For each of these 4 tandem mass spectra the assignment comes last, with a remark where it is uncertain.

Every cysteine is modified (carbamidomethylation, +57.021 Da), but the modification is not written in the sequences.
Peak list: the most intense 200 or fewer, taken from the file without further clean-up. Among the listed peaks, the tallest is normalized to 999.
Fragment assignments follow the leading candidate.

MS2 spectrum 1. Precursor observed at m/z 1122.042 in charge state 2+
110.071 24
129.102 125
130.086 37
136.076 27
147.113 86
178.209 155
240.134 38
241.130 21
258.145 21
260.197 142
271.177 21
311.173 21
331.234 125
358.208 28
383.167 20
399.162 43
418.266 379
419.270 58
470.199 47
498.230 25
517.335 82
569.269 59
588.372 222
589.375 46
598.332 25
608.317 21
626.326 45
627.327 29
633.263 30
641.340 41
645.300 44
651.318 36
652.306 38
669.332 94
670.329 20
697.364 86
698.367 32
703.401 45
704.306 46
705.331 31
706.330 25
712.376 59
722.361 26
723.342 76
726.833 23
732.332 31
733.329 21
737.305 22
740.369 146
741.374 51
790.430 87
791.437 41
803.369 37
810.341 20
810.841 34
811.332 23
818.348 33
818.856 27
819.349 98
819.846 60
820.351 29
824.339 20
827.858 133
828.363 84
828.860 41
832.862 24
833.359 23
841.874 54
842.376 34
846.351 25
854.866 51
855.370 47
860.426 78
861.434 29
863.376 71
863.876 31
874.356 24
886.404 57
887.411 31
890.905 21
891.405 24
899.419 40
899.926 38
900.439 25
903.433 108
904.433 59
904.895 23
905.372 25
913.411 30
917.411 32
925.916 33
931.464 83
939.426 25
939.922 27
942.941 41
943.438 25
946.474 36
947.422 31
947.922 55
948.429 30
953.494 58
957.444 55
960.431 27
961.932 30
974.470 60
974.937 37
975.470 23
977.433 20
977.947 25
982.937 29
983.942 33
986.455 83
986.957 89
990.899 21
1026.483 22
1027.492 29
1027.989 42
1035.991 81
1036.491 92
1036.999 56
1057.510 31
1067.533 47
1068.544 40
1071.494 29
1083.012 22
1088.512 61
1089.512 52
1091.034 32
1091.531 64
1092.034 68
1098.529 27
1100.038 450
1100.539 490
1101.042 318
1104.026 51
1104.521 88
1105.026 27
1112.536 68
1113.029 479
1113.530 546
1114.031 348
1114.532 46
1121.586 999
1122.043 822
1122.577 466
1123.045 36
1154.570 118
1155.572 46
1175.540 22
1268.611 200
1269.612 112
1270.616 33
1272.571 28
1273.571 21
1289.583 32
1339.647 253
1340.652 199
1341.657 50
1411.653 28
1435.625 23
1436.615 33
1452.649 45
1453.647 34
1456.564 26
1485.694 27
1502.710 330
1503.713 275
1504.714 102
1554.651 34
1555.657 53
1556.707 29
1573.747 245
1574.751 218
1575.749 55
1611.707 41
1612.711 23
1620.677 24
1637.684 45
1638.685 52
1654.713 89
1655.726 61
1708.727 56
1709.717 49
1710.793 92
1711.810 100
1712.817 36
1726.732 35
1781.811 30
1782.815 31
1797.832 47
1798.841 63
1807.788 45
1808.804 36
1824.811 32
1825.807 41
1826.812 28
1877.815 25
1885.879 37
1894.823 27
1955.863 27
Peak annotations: no assignments
Interpretation: no peptide assigned
Neutral mass: 2242.069 Da

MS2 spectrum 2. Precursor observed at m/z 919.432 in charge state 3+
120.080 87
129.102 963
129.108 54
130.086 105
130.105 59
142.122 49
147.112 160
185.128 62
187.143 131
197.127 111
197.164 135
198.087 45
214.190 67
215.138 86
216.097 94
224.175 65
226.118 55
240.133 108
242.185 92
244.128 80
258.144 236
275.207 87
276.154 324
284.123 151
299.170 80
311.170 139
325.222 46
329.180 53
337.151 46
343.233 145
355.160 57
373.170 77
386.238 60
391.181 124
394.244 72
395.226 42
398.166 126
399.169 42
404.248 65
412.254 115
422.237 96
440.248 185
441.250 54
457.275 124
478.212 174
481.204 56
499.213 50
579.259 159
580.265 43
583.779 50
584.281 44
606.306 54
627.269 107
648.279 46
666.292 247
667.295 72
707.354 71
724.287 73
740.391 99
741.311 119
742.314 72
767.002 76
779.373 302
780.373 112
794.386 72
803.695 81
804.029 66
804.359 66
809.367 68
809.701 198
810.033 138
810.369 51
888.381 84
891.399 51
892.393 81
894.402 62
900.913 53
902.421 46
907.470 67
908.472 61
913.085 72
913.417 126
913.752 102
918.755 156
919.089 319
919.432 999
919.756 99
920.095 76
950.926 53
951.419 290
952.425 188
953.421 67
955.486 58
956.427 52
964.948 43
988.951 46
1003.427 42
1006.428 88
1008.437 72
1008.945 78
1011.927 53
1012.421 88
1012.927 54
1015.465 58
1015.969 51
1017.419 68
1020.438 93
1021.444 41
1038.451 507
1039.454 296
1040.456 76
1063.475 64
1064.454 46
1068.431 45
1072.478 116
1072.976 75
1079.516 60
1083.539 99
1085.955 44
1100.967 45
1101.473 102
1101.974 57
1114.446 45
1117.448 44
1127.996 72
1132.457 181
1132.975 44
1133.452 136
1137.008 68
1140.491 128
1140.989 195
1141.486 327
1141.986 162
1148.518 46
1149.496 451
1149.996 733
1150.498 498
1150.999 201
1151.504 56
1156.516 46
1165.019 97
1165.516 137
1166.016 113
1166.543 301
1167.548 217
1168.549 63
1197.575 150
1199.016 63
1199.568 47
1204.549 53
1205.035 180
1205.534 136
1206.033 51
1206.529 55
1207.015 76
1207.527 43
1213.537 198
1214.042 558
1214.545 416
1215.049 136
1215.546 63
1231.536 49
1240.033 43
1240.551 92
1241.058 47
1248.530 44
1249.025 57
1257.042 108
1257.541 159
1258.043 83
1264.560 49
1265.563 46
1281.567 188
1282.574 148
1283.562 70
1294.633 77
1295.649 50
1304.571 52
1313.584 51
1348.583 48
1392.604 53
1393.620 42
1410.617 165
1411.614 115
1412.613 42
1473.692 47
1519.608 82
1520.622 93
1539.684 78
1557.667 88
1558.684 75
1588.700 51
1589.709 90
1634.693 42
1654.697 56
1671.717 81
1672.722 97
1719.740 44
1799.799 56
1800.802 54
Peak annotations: no assignments
Interpretation: unidentified
Neutral mass: 2755.274 Da

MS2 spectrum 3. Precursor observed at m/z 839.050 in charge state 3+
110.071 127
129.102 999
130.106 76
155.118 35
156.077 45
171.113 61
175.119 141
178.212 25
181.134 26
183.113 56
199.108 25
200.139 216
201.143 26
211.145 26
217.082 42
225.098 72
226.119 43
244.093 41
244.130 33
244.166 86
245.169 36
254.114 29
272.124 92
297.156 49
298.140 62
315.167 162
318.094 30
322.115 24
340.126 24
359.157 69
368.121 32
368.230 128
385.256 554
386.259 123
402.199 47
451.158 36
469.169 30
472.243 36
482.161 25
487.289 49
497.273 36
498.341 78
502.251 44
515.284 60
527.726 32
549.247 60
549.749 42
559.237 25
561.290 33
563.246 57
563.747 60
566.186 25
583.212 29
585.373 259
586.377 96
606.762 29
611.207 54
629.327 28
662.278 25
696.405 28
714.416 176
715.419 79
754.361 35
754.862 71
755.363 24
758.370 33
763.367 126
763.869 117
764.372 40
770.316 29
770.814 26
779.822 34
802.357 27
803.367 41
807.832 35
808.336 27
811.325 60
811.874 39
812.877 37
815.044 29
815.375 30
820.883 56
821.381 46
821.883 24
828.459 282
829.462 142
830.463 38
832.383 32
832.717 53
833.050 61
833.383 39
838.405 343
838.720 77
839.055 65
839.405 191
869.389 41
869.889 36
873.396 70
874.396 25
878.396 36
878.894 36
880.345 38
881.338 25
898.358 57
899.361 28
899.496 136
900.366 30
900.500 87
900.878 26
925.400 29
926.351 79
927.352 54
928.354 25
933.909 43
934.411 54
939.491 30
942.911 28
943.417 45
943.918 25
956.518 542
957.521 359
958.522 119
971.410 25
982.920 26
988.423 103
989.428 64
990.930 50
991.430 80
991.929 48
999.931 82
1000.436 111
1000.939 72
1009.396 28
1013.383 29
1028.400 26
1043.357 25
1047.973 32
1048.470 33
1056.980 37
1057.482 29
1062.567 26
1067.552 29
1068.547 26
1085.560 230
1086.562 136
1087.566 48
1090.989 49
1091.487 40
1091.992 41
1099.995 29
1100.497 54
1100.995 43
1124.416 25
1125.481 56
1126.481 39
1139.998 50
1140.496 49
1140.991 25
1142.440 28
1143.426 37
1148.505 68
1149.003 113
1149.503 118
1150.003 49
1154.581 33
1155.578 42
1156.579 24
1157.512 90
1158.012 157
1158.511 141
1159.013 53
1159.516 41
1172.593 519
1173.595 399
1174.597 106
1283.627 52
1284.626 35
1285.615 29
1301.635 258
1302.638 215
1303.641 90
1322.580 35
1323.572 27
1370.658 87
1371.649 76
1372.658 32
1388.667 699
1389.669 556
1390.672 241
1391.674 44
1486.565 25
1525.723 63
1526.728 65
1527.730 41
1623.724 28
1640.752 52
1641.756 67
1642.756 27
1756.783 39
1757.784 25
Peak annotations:
- 175.119: y1+
- 385.256: y3+
- 498.341: y4+
- 585.373: y5+
- 714.416: y6+
- 828.459: y7+
- 899.496: y8+
- 956.518: y9+
- 1085.560: y10+
- 1172.593: y11+
- 1301.635: y12+
- 1388.667: y13+
- 1525.723: y14+
- 763.367: y14++
- 1640.752: y15+
- 820.883: y15++
- 878.396: y16++
- 942.911: y17++
- 999.931: y18++
- 1099.995: y20++
- 1157.512: y21++
- 200.139: b2+
- 315.167: b3+
- 402.199: b4+
- 515.284: b5+
- 629.327: b6+
- 758.370: b7+
- 873.396: b8+
- 988.423: b9+
- 1125.481: b10+
- 563.246: b10++
- 606.762: b11++
- 807.832: b15++
- 900.366: b17++
- 368.230: y3-NH3+
- 696.405: y6-H2O+
- 939.491: y9-NH3+
- 1067.552: y10-H2O+
- 1154.581: y11-H2O+
- 1283.627: y12-H2O+
- 1370.658: y13-H2O+
- 754.361: y14-H2O++
- 1623.724: y15-NH3+
- 811.874: y15-H2O++
- 869.389: y16-H2O++
- 933.909: y17-H2O++
- 990.930: y18-H2O++
- 991.430: y18-NH3++
- 1047.973: y19-NH3++
- 1090.989: y20-H2O++
- 1148.505: y21-H2O++
- 1149.003: y21-NH3++
- 183.113: b2-NH3+
- 297.156: b3-H2O+
- 298.140: b3-NH3+
- 497.273: b5-H2O+
- 662.278: b12-H2O++
- 770.316: b14-H2O++
- 487.289: a5+
- 832.383: parent-H2O+++
- 832.717: parent-NH3+++
- 211.145: internal IP
- 217.082: internal SE
- 225.098: internal HS
- 244.093: internal NE
- 244.130: internal KD
- 322.115: internal N(deam)HS-H2O
- 340.126: internal N(deam)HS
- 368.121: internal DN(deam)H
- 469.169: internal N(deam)HSE
- 110.071: H immonium
- 201.143: b2+ isotope
- 386.259: y3+ isotope
- 563.747: b10++ isotope
- 586.377: y5+ isotope
- 715.419: y6+ isotope
- 754.862: y14-H2O++ isotope
- 755.363: y14-H2O++ 2nd isotope
- 763.869: y14++ isotope
- 764.372: y14++ 2nd isotope
- 770.814: b14-H2O++ isotope
- 808.336: b15++ isotope
- 821.381: y15++ isotope
- 821.883: y15++ 2nd isotope
- 829.462: y7+ isotope
- 830.463: y7+ 2nd isotope
- 833.050: parent-NH3+++ isotope
- 833.383: parent-NH3+++ 2nd isotope
- 869.889: y16-H2O++ isotope
- 874.396: b8+ isotope
- 878.894: y16++ isotope
- 900.500: y8+ isotope
- 900.878: b17++ isotope
- 934.411: y17-H2O++ isotope
- 943.417: y17++ isotope
- 943.918: y17++ 2nd isotope
- 957.521: y9+ isotope
- 958.522: y9+ 2nd isotope
- 989.428: b9+ isotope
- 991.929: y18-NH3++ isotope
- 1000.436: y18++ isotope
- 1000.939: y18++ 2nd isotope
- 1048.470: y19-NH3++ isotope
- 1068.547: y10-H2O+ isotope
- 1086.562: y10+ isotope
- 1087.566: y10+ 2nd isotope
- 1091.487: y20-H2O++ isotope
- 1091.992: y20-H2O++ 2nd isotope
- 1100.497: y20++ isotope
- 1100.995: y20++ 2nd isotope
- 1126.481: b10+ isotope
- 1149.503: y21-NH3++ isotope
- 1150.003: y21-NH3++ 2nd isotope
- 1155.578: y11-H2O+ isotope
- 1156.579: y11-H2O+ 2nd isotope
- 1158.012: y21++ isotope
- 1158.511: y21++ 2nd isotope
- 1159.013: y21++ 3rd isotope
- 1173.595: y11+ isotope
- 1174.597: y11+ 2nd isotope
- 1284.626: y12-H2O+ isotope
- 1285.615: y12-H2O+ 2nd isotope
- 1302.638: y12+ isotope
- 1303.641: y12+ 2nd isotope
- 1371.649: y13-H2O+ isotope
- 1372.658: y13-H2O+ 2nd isotope
- 1389.669: y13+ isotope
- 1390.672: y13+ 2nd isotope
- 1391.674: y13+ 3rd isotope
- 1526.728: y14+ isotope
- 1527.730: y14+ 2nd isotope
- 1641.756: y15+ isotope
- 1642.756: y15+ 2nd isotope
Interpretation: AKDSLNEDN(deam)HSESEGANESIPIR with an M+2 precursor
Conf.: high, 99%
Lower-ranked matches: none
PTMs: deamidation on N9
Neutral mass: 2514.128 Da (M+2 peak)

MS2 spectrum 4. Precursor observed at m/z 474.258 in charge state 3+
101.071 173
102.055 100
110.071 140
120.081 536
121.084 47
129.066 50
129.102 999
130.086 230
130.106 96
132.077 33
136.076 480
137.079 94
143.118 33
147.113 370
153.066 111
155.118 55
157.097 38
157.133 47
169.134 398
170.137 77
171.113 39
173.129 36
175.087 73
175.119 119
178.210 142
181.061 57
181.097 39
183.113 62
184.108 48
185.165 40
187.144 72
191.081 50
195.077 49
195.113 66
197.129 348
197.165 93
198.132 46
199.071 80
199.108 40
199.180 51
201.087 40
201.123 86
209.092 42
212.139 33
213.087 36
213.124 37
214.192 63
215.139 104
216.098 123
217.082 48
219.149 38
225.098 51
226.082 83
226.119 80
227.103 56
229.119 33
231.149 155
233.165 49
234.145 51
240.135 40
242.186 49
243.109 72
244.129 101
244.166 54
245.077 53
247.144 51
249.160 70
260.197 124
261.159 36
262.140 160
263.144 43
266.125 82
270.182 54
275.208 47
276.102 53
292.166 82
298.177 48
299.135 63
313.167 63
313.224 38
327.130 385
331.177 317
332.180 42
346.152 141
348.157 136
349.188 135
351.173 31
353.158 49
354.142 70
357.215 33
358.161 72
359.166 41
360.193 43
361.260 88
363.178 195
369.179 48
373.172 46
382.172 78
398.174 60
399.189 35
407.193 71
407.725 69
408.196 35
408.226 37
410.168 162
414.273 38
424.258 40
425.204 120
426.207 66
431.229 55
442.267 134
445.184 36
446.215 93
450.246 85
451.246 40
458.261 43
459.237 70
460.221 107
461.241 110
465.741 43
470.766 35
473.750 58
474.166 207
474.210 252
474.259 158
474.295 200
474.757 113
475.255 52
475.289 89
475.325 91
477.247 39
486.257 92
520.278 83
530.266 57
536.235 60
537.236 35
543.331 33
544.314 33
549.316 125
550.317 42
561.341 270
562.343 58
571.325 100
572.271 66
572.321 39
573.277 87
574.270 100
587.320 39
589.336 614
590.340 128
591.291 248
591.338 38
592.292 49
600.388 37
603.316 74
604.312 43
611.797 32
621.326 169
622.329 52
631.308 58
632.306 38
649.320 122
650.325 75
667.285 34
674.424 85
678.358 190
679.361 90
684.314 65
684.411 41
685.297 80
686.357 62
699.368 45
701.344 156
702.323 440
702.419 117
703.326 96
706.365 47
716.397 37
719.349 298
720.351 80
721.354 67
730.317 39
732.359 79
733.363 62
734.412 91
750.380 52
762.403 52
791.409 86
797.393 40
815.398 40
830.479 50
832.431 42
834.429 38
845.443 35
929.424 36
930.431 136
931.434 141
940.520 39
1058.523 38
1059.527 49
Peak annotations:
- 147.113: y1+
- 349.188: y2+
- 477.247: y3+
- 591.291: y4+
- 719.349: y5+
- 832.431: y6+
- 242.186: b2+
- 313.224: b3+
- 442.267: b4+
- 589.336: b5+
- 702.419: b6+
- 830.479: b7+
- 129.102: y1-H2O+
- 130.086: y1-NH3+
- 331.177: y2-H2O+
- 459.237: y3-H2O+
- 460.221: y3-NH3+
- 573.277: y4-H2O+
- 702.323: y5-NH3+
- 424.258: b4-H2O+
- 213.124: b4-NH3++
- 571.325: b5-H2O+
- 684.411: b6-H2O+
- 214.192: a2+
- 414.273: a4+
- 561.341: a5+
- 674.424: a6+
- 474.259: parent+++
- 348.157: internal AEF
- 445.184: internal NQW(ox)
- 461.241: internal IAEF
- 101.071: Q immonium
- 102.055: E immonium
- 120.081: F immonium
- 121.084: F immonium isotope
- 130.106: y1-H2O+ isotope
- 332.180: y2-H2O+ isotope
- 562.343: a5+ isotope
- 572.321: b5-H2O+ isotope
- 590.340: b5+ isotope
- 591.338: b5+ 2nd isotope
- 592.292: y4+ isotope
- 703.326: y5-NH3+ isotope
- 720.351: y5+ isotope
- 721.354: y5+ 2nd isotope
Interpretation: KIAEFIQNQW(ox)K
Conf.: high, 99%
Lower-ranked matches: none
PTMs: oxidation on W10
Neutral mass: 1419.752 Da

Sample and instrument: Source organism: Borreliella burgdorferi.